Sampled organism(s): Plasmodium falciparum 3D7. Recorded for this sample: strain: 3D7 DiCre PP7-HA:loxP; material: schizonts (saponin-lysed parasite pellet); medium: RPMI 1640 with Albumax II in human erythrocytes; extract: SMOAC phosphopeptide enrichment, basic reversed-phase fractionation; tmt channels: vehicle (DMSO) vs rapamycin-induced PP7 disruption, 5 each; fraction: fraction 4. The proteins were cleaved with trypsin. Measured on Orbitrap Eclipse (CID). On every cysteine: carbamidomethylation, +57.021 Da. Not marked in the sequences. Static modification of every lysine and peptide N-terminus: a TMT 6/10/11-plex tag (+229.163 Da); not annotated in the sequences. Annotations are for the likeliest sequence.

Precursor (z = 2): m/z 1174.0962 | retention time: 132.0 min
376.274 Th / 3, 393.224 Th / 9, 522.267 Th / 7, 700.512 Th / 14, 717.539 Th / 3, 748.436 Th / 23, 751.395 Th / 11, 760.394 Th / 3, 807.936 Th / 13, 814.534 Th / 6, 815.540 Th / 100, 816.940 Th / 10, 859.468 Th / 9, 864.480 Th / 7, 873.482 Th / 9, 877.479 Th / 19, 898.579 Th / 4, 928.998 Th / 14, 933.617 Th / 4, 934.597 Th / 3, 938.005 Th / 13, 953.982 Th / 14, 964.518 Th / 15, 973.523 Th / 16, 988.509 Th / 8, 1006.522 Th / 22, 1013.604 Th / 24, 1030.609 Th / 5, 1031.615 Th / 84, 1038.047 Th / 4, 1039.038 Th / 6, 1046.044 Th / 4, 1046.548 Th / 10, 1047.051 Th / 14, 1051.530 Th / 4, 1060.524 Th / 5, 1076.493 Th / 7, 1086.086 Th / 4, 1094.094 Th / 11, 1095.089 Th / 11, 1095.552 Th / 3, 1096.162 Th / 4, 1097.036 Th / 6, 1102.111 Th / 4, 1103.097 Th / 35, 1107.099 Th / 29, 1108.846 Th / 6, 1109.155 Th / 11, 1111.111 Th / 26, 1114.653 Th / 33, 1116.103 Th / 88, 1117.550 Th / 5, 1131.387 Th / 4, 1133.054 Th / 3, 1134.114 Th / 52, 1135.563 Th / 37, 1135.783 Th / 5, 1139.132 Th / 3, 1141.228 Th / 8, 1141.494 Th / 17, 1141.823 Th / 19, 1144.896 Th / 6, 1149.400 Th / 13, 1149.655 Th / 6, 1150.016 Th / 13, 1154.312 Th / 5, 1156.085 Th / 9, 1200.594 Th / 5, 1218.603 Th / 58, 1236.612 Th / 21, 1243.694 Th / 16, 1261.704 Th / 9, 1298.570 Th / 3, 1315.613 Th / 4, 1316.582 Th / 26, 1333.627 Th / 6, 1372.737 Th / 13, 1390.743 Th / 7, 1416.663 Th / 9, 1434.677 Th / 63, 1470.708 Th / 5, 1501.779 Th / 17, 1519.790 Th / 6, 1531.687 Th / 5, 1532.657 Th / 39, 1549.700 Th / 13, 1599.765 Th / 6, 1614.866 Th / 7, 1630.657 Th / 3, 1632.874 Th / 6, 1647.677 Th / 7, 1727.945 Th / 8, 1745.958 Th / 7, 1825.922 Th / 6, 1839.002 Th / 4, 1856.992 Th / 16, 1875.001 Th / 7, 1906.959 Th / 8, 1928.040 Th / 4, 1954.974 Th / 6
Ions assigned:
y3	393.224
y4	522.267
y6	748.436
y7	877.479
y8	1006.522
y9	1135.563
y10	1316.582
y12	1532.657
y13	1647.677
b2	700.512
b3	815.540
b5	1031.615
b8	1470.708
b9	1599.765
b11	1825.922
b12	1954.974
y7-H2O	859.468
y8-H2O	988.509
y9-H2O	1117.550
y10-H3PO4	1218.603
y10-H2O	1298.570
y11-H3PO4	1333.627
y12-H3PO4	1434.677
y13-H3PO4	1549.700
y13-NH3	1630.657
y14-H3PO4	1906.959
y14-H3PO4^2	953.982
b4-H2O	898.579
b5-H2O	1013.604
b6-H3PO4	1114.653
b7-H3PO4	1243.694
b8-H3PO4	1372.737
b9-H3PO4	1501.779
b9-H3PO4^2	751.395
b10-H3PO4	1614.866
b10-H3PO4^2	807.936
b11-H3PO4	1727.945
b11-H3PO4^2	864.480
b12-H3PO4	1856.992
b12-H3PO4^2	928.998
b13-H3PO4	1928.040
b13-H3PO4^2	964.518
b14-H3PO4^2	1038.047
Best hit: LKDTDT[Phospho]EEELIEAFR
Match confidence: confident, 99%
Modified residues: phosphorylation on T6; Molecular formula: C94[13C]8H166N21[15N]2O37P; Theoretical neutral mass: 2346.1762 Da; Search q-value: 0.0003; Protein match: Calmodulin (CAM, P62203); Location: 77-91; Protein's organism: Plasmodium falciparum; Observed mass: 2346.178 Da; Residues the ladder does not order: L1-K2, T4-D5, A13-R15